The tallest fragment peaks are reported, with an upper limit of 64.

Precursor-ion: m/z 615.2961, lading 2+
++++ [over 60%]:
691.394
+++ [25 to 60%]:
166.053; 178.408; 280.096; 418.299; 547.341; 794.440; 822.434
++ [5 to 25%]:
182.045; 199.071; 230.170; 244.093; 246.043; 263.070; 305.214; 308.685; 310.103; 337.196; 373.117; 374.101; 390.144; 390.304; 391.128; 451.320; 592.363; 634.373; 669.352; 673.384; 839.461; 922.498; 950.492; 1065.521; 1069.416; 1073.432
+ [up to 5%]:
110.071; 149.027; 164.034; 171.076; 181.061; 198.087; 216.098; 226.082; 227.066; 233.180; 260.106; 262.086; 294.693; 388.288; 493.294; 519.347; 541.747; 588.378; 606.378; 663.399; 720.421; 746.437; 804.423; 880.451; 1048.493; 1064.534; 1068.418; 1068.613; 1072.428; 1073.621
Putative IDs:
1. [TMTpro]-LESGMQNM[Oxidation], probability 0.99
Calculated mass: 1228.5752 Da
Precursor error: +1.9 ppm
Cleavages seen: 7 of 7
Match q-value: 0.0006
From protein: Keratin, type II cytoskeletal 8 (KRT8, P05787)
Location: 402-409
Organism: Homo sapiens
Measured neutral mass: 1228.578 Da
Peptide ends: one end was not made by the enzyme
Order not fixed by the main ion series: none
Interpreted peaks:
691.394: b4
822.434: b5
280.096: y2
794.440: a5
547.341: b2
166.053: y1
418.299: b1
950.492: b6
634.373: b3
263.070: y2-NH3
673.384: b4-H2O
305.214: whole tag
390.304: a1
922.498: a6
390.144: y3-H2O
391.128: y3-NH3
1064.534: b7
262.086: y2-H2O
804.423: b5-H2O
519.347: a2
663.399: a4
606.378: a3
216.098: y2-CH4SO
260.106: int(MQ)

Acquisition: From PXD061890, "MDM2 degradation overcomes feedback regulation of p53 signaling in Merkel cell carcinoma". Species: Homo sapiens. Proteins were cut into peptides with trypsin. The mass spectrometer used was Orbitrap Fusion Lumos, with HCD as the fragmentation method.